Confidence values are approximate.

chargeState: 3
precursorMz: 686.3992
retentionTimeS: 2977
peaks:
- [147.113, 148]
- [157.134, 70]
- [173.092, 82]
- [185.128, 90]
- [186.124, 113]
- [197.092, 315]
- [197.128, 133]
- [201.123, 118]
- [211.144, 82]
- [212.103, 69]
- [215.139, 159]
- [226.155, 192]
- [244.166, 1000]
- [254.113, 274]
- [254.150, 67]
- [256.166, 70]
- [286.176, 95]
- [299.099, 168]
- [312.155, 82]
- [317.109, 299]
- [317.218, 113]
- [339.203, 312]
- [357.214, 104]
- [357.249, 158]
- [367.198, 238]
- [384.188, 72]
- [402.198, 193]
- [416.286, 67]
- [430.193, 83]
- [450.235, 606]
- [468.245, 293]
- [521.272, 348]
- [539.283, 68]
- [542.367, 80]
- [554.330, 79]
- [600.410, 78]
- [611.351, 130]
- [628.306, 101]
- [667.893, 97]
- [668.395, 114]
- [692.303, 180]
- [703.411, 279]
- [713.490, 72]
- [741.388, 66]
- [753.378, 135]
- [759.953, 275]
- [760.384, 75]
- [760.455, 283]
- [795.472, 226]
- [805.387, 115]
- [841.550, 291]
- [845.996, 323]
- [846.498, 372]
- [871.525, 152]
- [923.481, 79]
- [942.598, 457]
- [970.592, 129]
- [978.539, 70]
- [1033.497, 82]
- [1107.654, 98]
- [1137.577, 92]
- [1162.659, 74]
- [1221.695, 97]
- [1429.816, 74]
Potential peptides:
  VN(-17.03)GLTALAINHVDTIGKLPK (medium)
Fragment matches: 147.113: y1, 157.134: internal AL-CO, 173.092: internal TA, 185.128: internal AL, 186.124: internal GK, 197.092: b2, 197.128: internal LT-H2O, 211.144: internal LP, 215.139: internal LT, 226.155: y2-H2O, 244.166: y2, 254.113: b3, 256.166: internal ALA, 286.176: internal LTA, 339.203: a4, 357.214: internal TALA, 357.249: y3, 367.198: b4, 450.235: b5-H2O, 468.245: b5, 521.272: b6-H2O, 539.283: b6, 542.367: y5, 554.330: y10^2, 611.351: y11^2, 667.893: y12^2, 668.395: y12^2 iso1, 703.411: y13^2, 759.953: y14^2, 760.455: y14^2 iso1, 795.472: y15^2, 845.996: y16^2, 846.498: y16^2 iso1, 871.525: y8, 970.592: y9, 1107.654: y10, 1221.695: y11

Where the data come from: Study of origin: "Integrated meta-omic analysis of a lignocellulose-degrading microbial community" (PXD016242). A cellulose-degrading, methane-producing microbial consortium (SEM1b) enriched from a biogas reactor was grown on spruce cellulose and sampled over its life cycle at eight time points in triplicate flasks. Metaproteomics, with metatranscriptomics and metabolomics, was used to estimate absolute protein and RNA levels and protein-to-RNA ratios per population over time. Sample conditions: organism: SEM1b microbial consortium (Ruminiclostridium thermocellum, Coprothermobacter proteolyticus, Methanothermobacter thermautotrophicus and others); material: cells from culture; medium: spruce cellulose medium; time: 23 h. Protease for the digest: trypsin. Instrument = Q Exactive; fragmentation = HCD.